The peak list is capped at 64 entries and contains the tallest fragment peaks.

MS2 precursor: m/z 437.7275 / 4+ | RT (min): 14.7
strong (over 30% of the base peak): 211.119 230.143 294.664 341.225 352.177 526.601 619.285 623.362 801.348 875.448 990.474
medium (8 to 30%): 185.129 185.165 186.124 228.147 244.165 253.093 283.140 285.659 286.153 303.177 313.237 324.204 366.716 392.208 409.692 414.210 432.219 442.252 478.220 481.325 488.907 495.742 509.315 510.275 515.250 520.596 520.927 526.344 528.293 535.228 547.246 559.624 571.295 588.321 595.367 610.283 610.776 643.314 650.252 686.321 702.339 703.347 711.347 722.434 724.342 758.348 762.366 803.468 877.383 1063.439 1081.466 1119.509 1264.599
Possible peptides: {"AVLARPANHDDEQRR": 0.99}
Modifications: none; Chemical formula: C71H118N28O24; Calculated monoisotopic mass: 1746.8874 Da; Error: -3.7 ppm; Share of listed intensity explained: 54%; Source protein: EF-hand domain-containing protein (LMXM_08_1120, E9AMI2); Residues: 484-498; Order taken from the database: A4-R5, P6-N8, Q13-R15
Ions assigned: y13+++ at 526.601; y5++ at 352.177; y4++ at 294.664; y10++ at 619.285; y3++ at 230.143; y6-NH3 at 801.348; y12+++ at 488.907; y5-NH3 at 686.321; y10-NH3++ at 610.776; y12-NH3++ at 724.342; y4-NH3 at 571.295; y5 at 703.347; int PANHD at 535.228; y7++ at 478.220; y3-NH3 at 442.252; y4 at 588.321; y14+++ at 559.624; int PAN at 283.140; y4-H2O++ at 285.659; int HD at 253.093; int PANHDD at 650.252; int LA at 185.129; y6++ at 409.692; y10-H2O++ at 610.283; y4-NH3++ at 286.153; int AR at 228.147; int EQR at 414.210

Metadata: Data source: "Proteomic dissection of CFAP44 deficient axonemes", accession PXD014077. Sample: Leishmania mexicana MHOM/GT/2001/U1103. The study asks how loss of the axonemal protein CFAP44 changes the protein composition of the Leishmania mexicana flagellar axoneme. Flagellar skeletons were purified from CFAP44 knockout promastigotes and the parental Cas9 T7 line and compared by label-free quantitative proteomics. Sample details: strain: MHOM/GT/2001/U1103 Cas9 T7; material: flagellar skeletons (axonemes) of promastigotes; genotype: parental (Cas9 T7); extract: detergent- and salt-insoluble flagellar skeleton fraction. Proteins were digested with trypsin. Instrument and fragmentation method: Q Exactive, HCD.